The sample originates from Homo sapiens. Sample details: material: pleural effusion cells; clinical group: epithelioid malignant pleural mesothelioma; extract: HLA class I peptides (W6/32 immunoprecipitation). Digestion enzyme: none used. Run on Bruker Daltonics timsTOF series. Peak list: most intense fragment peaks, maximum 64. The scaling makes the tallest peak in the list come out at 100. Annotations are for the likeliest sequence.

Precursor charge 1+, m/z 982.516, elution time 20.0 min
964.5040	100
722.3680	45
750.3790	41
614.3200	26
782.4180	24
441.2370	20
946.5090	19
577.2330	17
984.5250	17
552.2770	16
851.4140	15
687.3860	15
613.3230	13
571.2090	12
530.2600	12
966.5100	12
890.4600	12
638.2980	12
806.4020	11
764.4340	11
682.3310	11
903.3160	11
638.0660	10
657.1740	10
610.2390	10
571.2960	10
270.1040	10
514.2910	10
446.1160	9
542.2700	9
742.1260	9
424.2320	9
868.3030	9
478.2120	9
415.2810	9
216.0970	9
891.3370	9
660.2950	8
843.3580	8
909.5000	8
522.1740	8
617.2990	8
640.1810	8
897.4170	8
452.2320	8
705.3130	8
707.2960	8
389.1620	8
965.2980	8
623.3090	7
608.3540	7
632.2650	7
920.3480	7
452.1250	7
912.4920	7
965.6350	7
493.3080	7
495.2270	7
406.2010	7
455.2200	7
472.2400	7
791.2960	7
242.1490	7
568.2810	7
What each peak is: y4 at 441.24 | y7 +VLE at 782.42 | b5 at 542.27 | b6 +A at 613.32 | b7 +H at 750.38 | b8 +T at 851.41 | y5-H2O at 552.28 | y7-H2O at 764.43 | a7 at 722.37 | precursor-H2O at 964.50
Proposed sequence: AEVLEAHTI (prob. 0.99)
Monoisotopic mass: 981.5131 Da | Bond coverage: 5 of 8 | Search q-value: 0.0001 | Source protein: NFX1-type zinc finger-containing protein 1 (ZNFX1, Q9P2E3) | Protein's organism: Homo sapiens | Order not shown by the fragments: A1-E2, V3-E5